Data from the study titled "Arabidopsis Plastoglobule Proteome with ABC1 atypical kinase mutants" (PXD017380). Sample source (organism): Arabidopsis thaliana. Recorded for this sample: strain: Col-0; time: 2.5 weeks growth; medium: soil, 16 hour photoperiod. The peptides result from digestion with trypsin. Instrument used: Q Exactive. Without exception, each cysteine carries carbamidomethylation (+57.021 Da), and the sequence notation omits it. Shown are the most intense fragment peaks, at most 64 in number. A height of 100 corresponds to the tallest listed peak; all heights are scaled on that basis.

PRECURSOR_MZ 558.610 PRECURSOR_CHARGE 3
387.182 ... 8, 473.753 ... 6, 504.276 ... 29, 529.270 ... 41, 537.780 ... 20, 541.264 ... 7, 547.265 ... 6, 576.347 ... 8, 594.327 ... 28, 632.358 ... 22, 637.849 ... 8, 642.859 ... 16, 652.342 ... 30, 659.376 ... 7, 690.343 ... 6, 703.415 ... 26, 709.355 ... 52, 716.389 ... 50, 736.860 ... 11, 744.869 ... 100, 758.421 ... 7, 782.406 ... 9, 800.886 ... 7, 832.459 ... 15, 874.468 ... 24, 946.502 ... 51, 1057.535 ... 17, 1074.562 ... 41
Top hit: GQADDIQNEAKELSR (99%)
Molecular formula: C67H112N22O28
Monoisotopic mass: 1672.8016 Da
Bond coverage: 8 of 14
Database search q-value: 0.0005
Neutral mass: 1672.808 Da
Fragment assignments: 473.753 y8^2, 504.276 y4, 529.270 y9-NH3^2, 537.780 y9^2, 594.327 y10^2, 703.415 y6, 709.355 y12^2, 744.869 y13^2, 832.459 y7, 946.502 y8, 1057.535 y9-NH3, 1074.562 y9